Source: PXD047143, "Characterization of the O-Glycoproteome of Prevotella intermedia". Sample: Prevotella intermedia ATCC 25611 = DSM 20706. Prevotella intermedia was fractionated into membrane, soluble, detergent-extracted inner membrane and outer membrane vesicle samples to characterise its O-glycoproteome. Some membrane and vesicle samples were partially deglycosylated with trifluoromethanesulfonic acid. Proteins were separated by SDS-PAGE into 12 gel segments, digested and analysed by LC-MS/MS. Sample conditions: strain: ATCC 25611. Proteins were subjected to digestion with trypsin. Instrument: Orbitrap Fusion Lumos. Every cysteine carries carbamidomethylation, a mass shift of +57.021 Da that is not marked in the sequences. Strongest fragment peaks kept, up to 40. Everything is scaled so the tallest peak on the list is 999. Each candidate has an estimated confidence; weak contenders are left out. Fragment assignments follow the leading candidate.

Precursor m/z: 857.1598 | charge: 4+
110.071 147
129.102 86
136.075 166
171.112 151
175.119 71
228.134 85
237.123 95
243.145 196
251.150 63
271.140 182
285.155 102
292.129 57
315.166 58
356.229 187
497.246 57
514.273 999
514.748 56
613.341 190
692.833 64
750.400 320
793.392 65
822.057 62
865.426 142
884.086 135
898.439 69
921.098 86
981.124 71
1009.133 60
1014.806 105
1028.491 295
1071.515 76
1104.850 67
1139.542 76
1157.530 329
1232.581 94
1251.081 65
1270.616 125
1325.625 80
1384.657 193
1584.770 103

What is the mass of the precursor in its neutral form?
In daltons, 3424.610, from (m/z − 1.00728) × 4.

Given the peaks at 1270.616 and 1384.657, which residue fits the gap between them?
The two peaks differ by 114.041; this matches asparagine (N), residue mass 114.043.

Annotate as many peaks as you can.
110.071: immonium H | 136.075: immonium Y | 171.112: b2 | 175.119: y1 | 228.134: b3 | 271.140: internal-GGGV | 285.155: b4 | 292.129: internal-YQ | 315.166: internal-NSL | 497.246: y4-NH3 | 514.273: y4 | 514.748: y8++ | 613.341: y5 | 692.833: y11++ | 750.400: y6 | 822.057: y21+++ | 865.426: y7 | 884.086: y22+++ | 981.124: y24+++ | 1014.806: y25+++ | 1028.491: y8 | 1104.850: y29+++ | 1139.542: y19++ | 1157.530: y9 | 1232.581: y21++ | 1270.616: y10 | 1325.625: y22++ | 1384.657: y11 | 1584.770: y13

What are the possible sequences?
1. IGGGVTYQWGEHNQNSLSINIEYDHVPNQR	high, 99%